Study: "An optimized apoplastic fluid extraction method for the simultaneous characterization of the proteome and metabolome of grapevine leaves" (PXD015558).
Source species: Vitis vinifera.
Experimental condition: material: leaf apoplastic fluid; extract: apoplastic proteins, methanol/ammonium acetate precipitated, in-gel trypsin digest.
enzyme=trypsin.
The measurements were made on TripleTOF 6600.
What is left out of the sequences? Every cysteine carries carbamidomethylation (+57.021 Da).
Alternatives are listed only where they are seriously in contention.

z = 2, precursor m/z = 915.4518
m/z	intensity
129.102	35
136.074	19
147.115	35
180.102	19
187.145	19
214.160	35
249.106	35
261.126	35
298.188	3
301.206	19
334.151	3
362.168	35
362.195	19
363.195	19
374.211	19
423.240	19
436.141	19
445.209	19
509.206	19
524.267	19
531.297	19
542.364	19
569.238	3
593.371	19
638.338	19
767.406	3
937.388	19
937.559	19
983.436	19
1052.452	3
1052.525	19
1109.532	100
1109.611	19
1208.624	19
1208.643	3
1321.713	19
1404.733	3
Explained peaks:
m/z 1109.532: y(10)
m/z 129.102: y(1)-H2O
m/z 147.115: y(1)
m/z 362.168: b(3)
m/z 136.074: Y immonium
m/z 374.211: int(LM(+15.99)L)
m/z 445.209: b(4)-CH4SO
m/z 509.206: b(4)
m/z 638.338: y(5)
m/z 1052.525: y(9)
m/z 1208.624: y(11)
m/z 1321.713: y(12)
m/z 767.406: y(6)
m/z 1404.733: y(13)-CH4SO
Best candidate: TM(+15.99)LM(+15.99)LVGDGLENTYIK (99%)
Mods: oxidation on M2 and oxidation on M4
Elemental formula: C79H132N18O27S2
Calculated monoisotopic mass: 1828.8951 Da
Precursor error: -3.3 ppm
Cleavages seen: 8 of 15
Stretches of unproven order: T1-L3, D8-L10, N12-I15